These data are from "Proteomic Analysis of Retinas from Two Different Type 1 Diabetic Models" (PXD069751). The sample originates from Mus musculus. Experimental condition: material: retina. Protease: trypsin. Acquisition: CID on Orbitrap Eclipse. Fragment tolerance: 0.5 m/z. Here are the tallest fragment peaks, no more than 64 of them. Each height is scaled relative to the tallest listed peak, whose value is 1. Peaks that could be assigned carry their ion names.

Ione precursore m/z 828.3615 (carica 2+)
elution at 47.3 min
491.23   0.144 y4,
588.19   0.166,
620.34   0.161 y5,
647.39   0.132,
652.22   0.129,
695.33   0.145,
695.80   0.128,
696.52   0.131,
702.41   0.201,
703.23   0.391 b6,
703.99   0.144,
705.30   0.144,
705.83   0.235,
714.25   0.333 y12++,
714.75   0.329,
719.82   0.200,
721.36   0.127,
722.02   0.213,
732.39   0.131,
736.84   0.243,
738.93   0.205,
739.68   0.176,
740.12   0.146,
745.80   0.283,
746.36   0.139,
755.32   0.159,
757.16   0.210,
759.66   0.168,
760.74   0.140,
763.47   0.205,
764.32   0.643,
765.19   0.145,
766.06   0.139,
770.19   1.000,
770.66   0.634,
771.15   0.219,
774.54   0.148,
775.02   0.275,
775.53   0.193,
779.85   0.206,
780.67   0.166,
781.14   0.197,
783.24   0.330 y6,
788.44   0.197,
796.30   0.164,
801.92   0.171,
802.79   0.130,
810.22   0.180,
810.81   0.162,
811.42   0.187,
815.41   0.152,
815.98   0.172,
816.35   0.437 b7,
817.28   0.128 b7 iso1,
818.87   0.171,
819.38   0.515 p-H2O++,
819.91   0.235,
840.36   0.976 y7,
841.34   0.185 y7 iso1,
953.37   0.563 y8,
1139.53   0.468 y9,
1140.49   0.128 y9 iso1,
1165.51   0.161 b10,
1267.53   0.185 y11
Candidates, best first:
#1 VEC[+57.0215]GAWIGYEHTSF, 0.99
Modifications: carbamidomethylation on C3; Error: -0.1 ppm; Bond coverage: 8 of 13; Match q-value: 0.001; From protein: Beta-crystallin A1 (Cryba1, P02525); Organism: Mus musculus; Observed mass: 1654.708 Da